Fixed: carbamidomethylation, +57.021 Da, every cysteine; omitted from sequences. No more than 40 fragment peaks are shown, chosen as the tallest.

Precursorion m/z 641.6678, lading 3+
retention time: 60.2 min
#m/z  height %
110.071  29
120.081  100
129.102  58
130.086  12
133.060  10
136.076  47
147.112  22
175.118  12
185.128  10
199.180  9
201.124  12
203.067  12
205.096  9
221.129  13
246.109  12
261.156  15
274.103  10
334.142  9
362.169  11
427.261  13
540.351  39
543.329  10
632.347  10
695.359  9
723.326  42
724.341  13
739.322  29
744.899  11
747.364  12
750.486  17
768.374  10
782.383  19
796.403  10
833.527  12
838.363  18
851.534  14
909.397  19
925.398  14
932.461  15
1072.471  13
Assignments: no ion series assigned
Candidates, best first: unknown

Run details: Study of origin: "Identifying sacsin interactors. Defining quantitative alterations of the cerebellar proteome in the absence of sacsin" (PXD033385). Species listed for the study: Homo sapiens and Mus musculus. Recorded for this sample: strain: C57BL/6; material: cerebellum; genotype: Sacs knockout; extract: whole tissue lysate (8 M urea); method: Orbitrap Exploris 480. Proteins were subjected to digestion with trypsin. Fragmented by HCD.